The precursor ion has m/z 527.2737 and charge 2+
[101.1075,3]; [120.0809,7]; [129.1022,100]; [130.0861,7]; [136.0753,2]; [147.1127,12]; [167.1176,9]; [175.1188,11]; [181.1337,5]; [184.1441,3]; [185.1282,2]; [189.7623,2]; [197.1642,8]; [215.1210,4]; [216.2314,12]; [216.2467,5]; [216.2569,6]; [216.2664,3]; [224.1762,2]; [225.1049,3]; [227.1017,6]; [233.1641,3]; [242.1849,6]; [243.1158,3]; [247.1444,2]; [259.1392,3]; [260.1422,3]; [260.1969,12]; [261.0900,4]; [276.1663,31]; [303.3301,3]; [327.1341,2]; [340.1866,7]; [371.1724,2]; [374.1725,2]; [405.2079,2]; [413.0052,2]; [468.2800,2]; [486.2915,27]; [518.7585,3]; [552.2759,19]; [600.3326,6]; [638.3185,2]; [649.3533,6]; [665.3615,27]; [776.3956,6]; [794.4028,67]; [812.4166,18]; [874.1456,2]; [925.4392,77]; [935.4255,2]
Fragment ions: 175.1188 y1 +R, 276.1663 y2 +T, 405.2079 y3 +E, 552.2759 y4 +F, 665.3615 y5 +L, 794.4028 y6 +E, 925.4392 y7 +M, 260.1422 b2 +KM, 259.1392 y2-NH3, 776.3956 y6-H2O, 243.1158 b2-NH3, 371.1724 b3-H2O, 101.1075 a1, 518.7585 parent-NH3^2+, 261.0900 ME internal, 374.1725 MEL internal, 120.0809 imm F
Interpretation: KMELFETR, almost certain, 99%
PTMs: none
Formula: C46H76N12O14S
Calculated monoisotopic mass: 1052.5325 Da
Intensity explained: 48%
Backbone bonds with an ion: 7 of 7
Precursor neutral mass: 1052.533 Da
Residues the ladder does not order: none

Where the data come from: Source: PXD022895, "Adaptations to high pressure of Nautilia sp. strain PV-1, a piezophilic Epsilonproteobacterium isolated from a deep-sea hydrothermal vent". In terms of species, the sample is from Nautilia sp. PV-1. Cells lysed in Laemmli buffer with sonication and urea, SDS-PAGE gel bands trypsin-digested, peptides desalted on a precolumn and separated on a 75 µm nano column; label-free spectral counting on Q Exactive HF with nanoelectrospray. Sample details: strain: PV-1; material: cells; genome: NZ_CP026530. The peptides come from proteins digested with trypsin. Tandem mass spectra were obtained on Q Exactive HF.